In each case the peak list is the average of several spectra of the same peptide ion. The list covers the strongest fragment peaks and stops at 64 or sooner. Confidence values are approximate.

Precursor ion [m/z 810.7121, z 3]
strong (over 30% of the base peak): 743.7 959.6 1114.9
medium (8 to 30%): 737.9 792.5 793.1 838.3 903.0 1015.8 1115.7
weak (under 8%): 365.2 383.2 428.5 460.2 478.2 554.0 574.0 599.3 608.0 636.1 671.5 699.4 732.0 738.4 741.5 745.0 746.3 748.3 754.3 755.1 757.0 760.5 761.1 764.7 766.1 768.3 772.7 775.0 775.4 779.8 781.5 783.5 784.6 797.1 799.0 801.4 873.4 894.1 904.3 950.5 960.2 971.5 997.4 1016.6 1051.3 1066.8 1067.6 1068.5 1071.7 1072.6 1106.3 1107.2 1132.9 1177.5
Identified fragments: y6 = 741.5; y14++ = 903.0; y15++ = 959.6; y16++ = 1015.8; y17++ = 1066.8; y18++ = 1114.9; y18+++ = 743.7; y18-H2O+++ = 737.9; y13++ or y7-H2O = 838.3
Proposed sequence: SNPTLLEFMQYHIDHC(+57.02)PAEK, 0.99
Chemical formula: C107H160N28O33S2; Theoretical neutral mass: 2429.1144 Da; Bond coverage: 6 of 19; From protein: Fatty acid synthase subunit alpha (fas2, Q10289); Residues whose order the peaks leave open: S1-N2, E7-D14, H15-K20

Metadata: The biological source of the sample is Schizosaccharomyces pombe. The spectra were recorded with CID fragmentation. Expect fragment mass errors of up to 0.5 m/z.